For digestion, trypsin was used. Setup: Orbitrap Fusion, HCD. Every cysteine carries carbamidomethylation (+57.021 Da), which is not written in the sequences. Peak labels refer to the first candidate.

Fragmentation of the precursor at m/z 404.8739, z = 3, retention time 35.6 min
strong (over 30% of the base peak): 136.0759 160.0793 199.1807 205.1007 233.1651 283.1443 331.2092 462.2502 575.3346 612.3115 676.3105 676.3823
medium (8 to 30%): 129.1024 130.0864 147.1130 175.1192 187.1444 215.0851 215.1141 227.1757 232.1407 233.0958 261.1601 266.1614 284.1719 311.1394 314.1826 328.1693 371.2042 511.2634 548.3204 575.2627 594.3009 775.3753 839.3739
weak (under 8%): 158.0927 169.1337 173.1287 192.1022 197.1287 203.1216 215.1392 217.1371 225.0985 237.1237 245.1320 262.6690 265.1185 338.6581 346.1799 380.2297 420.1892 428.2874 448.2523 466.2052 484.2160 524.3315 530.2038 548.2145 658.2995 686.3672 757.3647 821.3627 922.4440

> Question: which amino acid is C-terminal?
Lysine, K.

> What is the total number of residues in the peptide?
Residue count: 10.

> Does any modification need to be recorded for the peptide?
Yes, the following: oxidation on M7.

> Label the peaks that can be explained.
y1+ +K 147.1130, y2+ +H 284.1719, y3+ +S 371.2042, y5+ +GM[Oxidation] 575.2627, y6+ +T 676.3105, y6++ 338.6581, y7+ +Y 839.3739, y7++ 420.1892, b2+ +IL 227.1757, y1-H2O+ 129.1024, y1-NH3+ 130.0864, y2-H2O+ 266.1614, y5-CH4SO+ 511.2634, y6-CH4SO+ 612.3115, y6-H2O+ 658.2995, y7-CH4SO+ 775.3753, y7-H2O+ 821.3627, y8-CH4SO+ 922.4440, a2+ 199.1807, imm. Y 136.0759

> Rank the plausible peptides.
1. ILFYTGM[Oxidation]SHK (confidence 99%)

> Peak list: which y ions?
y1, y2, y3, y5, y6 and y7.